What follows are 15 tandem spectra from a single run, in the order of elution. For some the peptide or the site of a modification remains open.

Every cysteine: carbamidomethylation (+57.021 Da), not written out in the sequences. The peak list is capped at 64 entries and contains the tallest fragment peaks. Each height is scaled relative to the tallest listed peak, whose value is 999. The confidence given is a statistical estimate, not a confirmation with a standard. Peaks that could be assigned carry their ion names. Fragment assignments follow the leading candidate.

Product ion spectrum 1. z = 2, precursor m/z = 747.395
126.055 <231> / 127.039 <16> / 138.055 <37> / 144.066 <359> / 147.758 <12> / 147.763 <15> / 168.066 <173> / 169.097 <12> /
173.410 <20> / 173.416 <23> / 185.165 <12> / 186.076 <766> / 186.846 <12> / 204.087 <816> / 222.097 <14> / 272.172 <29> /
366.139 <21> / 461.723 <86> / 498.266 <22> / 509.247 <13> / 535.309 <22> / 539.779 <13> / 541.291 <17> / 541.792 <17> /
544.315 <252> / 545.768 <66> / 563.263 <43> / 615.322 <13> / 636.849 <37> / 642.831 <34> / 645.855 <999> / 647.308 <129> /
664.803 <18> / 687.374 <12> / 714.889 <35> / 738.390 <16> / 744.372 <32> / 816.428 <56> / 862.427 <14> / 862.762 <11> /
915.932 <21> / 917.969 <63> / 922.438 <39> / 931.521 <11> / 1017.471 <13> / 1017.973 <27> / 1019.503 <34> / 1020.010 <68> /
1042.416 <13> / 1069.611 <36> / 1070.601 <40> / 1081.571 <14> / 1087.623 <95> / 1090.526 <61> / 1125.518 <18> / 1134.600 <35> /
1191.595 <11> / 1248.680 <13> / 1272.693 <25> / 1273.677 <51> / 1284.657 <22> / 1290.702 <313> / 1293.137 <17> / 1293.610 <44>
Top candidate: no confident match

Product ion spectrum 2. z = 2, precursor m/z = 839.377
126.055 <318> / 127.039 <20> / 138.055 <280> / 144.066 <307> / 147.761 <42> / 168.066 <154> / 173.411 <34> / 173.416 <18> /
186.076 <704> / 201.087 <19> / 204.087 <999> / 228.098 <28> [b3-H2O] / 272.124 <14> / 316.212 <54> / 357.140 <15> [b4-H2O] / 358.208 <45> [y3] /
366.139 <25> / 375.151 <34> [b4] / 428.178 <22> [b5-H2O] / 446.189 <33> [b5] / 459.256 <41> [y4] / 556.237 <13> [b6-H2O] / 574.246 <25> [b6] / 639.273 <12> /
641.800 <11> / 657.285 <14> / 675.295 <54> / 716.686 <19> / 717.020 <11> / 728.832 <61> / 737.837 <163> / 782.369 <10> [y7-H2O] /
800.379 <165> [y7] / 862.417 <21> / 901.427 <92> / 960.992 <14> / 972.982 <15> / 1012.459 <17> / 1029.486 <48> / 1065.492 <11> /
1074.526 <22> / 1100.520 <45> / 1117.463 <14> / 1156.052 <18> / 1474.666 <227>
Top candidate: SSAEAQT[HexNAc]PEDTPNK
Probability: 30%

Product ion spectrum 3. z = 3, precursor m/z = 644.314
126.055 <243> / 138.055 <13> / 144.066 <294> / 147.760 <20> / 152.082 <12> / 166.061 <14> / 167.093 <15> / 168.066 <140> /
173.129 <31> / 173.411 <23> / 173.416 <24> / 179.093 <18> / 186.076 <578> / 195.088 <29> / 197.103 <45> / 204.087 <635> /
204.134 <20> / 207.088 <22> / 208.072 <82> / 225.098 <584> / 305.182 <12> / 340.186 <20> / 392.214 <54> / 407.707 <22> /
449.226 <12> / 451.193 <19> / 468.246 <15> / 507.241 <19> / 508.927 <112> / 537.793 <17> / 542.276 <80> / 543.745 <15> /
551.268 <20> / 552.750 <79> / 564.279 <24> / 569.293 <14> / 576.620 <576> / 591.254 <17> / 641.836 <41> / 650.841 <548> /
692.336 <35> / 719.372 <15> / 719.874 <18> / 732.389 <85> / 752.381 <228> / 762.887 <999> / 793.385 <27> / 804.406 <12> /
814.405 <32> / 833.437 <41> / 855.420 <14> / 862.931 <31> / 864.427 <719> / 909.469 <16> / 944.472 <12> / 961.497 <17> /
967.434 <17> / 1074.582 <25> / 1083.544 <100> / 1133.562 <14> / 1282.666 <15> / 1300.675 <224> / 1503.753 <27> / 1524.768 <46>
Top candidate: unknown

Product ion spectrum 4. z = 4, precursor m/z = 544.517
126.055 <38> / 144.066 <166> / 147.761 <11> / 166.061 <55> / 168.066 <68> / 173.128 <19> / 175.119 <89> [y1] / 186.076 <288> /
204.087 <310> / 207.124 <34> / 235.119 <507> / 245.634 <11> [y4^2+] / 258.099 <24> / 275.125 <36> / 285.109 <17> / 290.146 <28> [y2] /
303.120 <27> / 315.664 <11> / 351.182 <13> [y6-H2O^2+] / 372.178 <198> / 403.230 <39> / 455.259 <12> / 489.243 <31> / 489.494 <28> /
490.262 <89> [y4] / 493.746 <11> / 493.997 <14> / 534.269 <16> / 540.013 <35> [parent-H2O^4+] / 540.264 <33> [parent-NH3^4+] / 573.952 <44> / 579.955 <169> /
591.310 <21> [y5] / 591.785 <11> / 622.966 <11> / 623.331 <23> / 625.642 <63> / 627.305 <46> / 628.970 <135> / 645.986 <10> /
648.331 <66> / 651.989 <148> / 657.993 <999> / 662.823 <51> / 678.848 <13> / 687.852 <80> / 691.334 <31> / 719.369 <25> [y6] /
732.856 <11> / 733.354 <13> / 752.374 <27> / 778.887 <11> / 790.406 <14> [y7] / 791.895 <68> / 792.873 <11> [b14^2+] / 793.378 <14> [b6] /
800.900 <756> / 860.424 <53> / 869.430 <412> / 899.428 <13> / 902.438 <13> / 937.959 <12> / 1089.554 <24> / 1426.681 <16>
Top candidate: AKT[HexNAc]TGMGAIYGMAQTTVDR
Probability: 20%
Alternatives: AKTT[HexNAc]GMGAIYGMAQTTVDR, 15%

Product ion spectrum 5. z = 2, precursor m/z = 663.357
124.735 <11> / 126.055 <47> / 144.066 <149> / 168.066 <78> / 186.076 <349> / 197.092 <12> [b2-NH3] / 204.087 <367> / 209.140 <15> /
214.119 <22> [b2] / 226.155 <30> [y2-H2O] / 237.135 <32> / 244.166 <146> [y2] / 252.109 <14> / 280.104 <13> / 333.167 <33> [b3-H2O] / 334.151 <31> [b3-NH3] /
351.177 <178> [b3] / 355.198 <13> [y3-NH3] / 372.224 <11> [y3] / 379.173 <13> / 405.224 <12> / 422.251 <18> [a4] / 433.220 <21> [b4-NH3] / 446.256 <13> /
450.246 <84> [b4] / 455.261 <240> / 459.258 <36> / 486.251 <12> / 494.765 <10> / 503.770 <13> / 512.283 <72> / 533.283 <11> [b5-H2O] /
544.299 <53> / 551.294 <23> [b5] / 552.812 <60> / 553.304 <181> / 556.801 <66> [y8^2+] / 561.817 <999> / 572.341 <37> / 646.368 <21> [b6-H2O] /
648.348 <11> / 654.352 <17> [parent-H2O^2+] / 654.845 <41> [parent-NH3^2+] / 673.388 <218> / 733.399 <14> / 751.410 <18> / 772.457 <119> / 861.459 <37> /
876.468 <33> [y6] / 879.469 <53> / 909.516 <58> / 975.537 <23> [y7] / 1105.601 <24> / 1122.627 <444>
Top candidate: VNHVTLS[HexNAc]QPK
Probability: 60%
Alternatives: VNHVT[HexNAc]LSQPK, 25%
Species: Homo sapiens

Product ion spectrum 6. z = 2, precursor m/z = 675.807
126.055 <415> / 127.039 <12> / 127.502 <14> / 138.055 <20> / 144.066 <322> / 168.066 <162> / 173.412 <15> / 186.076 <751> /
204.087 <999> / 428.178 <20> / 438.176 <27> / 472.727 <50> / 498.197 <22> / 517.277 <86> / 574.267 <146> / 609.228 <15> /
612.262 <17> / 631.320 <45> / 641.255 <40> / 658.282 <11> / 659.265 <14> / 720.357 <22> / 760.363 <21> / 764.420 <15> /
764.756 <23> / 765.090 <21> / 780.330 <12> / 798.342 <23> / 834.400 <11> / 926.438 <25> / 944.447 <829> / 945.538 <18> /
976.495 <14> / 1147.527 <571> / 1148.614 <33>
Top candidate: not identified

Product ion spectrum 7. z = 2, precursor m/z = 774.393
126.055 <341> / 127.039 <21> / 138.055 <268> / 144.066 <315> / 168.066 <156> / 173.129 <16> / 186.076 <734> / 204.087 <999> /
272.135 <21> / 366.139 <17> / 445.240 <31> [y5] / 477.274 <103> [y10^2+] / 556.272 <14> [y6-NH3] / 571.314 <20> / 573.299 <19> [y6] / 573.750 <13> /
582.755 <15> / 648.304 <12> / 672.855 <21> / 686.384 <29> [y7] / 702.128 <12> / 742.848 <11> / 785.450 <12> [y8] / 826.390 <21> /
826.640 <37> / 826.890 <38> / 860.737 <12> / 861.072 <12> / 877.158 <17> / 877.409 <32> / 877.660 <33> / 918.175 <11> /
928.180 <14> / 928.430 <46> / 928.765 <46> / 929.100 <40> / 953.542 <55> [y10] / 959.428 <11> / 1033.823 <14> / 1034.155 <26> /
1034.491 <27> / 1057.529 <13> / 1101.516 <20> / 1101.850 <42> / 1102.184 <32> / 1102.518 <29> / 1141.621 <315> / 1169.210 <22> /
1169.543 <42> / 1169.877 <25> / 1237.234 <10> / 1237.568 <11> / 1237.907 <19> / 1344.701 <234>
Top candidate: S[HexNAc]T[HexNAc]PAVIQGPSGK
Probability: 40%

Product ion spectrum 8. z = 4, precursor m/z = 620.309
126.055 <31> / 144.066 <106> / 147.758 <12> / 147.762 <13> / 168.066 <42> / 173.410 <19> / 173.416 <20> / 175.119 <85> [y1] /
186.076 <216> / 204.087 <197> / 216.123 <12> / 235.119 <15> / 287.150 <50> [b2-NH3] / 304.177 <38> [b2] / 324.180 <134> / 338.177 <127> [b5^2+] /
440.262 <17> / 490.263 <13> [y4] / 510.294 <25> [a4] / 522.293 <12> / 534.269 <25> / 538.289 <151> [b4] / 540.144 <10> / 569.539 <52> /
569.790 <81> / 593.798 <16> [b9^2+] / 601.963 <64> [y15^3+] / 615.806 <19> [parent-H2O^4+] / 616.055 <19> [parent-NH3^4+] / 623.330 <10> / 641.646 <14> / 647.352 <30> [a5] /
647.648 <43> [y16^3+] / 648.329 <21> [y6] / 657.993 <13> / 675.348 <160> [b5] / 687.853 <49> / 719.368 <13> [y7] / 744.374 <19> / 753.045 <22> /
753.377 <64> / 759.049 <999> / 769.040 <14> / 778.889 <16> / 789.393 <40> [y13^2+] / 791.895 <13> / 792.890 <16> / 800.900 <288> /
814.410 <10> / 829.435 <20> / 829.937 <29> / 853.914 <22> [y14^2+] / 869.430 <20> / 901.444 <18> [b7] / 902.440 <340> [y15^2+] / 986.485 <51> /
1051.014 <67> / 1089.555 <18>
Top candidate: FRPHHPEERPTT[HexNAc]AAGTSLDR
Probability: 35%
Alternatives: FRPHHPEERPT[HexNAc]TAAGTSLDR, 30%; FRPHHPEERPTTAAGT[HexNAc]SLDR, 15%

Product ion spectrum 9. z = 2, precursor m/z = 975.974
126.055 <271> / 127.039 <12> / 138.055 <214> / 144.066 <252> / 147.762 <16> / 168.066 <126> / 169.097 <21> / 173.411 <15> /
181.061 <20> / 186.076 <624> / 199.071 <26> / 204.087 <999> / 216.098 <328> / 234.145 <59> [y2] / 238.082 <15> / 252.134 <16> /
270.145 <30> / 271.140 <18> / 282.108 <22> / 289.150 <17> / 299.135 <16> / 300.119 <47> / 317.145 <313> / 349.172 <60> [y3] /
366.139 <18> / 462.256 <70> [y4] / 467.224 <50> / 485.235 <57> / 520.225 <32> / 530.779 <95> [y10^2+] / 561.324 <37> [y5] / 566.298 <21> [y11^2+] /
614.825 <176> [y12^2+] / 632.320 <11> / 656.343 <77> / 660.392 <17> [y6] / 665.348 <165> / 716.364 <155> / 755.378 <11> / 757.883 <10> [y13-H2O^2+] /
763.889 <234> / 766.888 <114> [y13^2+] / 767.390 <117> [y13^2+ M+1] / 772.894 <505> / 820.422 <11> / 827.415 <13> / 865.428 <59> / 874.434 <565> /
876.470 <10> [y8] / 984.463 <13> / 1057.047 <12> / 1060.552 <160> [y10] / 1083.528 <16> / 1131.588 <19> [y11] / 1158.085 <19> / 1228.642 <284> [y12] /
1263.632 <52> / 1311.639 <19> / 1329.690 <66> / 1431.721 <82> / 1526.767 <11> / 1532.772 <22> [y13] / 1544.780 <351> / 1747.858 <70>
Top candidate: S[HexNAc]QT[HexNAc]PAPSSEVVLDSK
Probability: 30%

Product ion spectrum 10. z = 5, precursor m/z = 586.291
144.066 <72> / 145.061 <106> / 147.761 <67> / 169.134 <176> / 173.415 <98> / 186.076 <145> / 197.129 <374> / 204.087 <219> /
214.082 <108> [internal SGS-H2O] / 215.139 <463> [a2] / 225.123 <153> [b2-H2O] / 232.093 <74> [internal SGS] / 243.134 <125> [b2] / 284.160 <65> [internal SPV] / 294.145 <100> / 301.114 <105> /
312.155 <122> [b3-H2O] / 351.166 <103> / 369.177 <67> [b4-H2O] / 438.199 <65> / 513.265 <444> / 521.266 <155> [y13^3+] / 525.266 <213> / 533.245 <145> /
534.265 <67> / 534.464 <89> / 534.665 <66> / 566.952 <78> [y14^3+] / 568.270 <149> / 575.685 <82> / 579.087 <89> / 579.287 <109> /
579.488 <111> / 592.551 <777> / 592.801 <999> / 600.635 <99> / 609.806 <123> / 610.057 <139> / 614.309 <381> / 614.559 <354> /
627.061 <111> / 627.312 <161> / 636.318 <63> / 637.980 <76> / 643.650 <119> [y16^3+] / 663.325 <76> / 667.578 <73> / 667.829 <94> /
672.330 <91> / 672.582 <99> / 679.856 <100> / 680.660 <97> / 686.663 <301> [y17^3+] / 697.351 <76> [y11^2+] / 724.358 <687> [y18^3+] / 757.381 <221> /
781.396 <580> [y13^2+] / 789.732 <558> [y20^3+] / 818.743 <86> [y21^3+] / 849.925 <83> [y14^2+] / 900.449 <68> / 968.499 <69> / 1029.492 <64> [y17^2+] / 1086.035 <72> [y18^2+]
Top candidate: ELSGSSPVLEETHPAHQQGAS[HexNAc]RPGPR
Probability: 30%

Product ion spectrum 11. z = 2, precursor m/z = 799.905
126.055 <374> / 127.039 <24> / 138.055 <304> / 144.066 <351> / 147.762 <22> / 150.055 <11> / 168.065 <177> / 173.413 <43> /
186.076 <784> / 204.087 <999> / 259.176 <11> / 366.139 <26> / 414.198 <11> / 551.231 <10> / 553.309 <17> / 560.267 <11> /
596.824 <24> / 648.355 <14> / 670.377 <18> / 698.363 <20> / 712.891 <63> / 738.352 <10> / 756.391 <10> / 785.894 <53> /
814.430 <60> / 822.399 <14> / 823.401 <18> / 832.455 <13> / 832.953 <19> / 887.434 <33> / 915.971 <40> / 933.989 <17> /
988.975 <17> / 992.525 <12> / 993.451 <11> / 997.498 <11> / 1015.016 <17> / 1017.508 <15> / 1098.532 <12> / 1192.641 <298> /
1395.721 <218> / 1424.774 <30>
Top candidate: unassigned

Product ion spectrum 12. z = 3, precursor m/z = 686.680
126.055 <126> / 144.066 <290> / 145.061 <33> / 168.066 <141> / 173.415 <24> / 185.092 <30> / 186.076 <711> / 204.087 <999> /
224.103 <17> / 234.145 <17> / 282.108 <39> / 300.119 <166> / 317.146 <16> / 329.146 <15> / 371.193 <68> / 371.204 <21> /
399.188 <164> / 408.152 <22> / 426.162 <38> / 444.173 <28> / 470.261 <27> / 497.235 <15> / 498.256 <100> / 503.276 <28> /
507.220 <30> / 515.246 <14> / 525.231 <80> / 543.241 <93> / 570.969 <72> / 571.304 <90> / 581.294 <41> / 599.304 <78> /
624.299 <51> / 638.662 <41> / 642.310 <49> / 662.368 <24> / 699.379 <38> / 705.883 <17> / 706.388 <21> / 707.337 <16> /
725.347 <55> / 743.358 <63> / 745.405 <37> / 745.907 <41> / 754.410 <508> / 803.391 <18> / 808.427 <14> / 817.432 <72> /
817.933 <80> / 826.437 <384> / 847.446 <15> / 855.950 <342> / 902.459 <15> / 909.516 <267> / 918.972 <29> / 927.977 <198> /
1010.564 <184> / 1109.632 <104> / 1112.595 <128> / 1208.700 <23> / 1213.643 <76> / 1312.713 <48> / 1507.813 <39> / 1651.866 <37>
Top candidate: unassigned

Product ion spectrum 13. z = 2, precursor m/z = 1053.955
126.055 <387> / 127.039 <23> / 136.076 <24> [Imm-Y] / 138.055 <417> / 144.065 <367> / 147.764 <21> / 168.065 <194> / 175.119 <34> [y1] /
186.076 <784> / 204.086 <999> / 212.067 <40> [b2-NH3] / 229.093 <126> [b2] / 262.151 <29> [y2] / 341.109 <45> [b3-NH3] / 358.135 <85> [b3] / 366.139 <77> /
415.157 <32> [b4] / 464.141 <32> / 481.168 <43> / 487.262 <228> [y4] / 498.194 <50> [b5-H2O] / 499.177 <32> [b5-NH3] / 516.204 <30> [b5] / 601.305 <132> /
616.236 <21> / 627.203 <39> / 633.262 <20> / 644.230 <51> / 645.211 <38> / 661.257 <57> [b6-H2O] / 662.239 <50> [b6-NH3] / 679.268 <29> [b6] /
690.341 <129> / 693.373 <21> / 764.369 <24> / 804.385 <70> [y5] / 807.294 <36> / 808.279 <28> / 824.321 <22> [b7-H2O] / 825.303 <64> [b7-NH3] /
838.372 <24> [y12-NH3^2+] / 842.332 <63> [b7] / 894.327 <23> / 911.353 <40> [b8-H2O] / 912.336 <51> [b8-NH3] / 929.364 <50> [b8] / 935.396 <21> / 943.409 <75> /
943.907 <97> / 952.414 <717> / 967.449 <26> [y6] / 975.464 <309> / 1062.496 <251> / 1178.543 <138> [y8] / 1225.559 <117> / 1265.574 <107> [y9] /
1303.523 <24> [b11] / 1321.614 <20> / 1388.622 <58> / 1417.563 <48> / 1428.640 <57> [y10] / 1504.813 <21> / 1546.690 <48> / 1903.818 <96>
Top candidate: NNEGTYYSPNYN[HexNAc]PQSR
Probability: 40%
Alternatives: NNEGTYYSPNYNPQS[HexNAc]R, 20%; NNEGTYYSPN[HexNAc]YNPQSR, 20%

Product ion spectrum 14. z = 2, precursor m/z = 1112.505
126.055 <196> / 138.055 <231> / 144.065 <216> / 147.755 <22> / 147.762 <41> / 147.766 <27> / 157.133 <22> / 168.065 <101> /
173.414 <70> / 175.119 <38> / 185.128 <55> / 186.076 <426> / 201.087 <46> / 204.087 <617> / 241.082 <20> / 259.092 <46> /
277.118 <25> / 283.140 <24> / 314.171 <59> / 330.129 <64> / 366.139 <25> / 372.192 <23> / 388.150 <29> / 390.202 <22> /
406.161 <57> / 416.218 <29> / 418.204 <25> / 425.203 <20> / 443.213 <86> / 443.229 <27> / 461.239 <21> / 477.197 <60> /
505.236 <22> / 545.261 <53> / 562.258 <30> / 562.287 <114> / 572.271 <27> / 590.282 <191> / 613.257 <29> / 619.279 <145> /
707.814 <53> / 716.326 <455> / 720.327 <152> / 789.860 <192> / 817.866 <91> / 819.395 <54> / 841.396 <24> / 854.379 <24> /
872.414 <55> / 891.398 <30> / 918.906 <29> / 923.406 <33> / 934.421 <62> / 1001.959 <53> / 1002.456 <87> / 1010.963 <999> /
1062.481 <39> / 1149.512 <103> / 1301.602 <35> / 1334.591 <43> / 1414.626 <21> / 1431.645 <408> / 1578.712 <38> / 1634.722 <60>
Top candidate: no confident match

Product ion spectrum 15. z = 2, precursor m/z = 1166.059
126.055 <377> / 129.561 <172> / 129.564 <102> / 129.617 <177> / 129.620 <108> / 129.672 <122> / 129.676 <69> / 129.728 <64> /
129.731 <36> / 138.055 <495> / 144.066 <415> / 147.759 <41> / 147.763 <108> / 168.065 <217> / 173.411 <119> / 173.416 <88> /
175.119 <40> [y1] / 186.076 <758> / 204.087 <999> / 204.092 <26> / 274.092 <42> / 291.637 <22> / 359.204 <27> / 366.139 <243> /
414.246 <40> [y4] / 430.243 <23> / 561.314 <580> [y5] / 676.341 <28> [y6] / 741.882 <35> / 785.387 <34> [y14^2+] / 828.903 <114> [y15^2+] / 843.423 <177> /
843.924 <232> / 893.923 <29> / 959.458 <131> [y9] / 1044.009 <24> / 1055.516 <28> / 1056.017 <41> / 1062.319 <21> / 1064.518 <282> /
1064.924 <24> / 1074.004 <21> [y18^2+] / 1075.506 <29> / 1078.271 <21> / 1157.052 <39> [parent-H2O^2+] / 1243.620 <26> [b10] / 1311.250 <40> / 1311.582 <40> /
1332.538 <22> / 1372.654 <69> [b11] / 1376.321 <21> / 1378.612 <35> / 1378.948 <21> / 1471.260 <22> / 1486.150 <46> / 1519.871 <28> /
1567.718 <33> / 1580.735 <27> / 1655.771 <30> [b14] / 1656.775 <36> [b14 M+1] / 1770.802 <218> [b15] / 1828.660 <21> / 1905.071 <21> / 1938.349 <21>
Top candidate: LAGT[HexNAc]ESPVREEPGEDFPAAR
Probability: 40%

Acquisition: The sample was obtained from Homo sapiens. Sample conditions: strain: OVCAR-3; material: total cell lysate; genotype: COSMC knockout (SimpleCell); medium: RPMI 1640 with 10% fetal calf serum; health: ovarian cancer; extract: VVA lectin weak affinity chromatography Tn-glycopeptide enrichment. Digest: trypsin. Instrument: Orbitrap Fusion; fragmentation: HCD.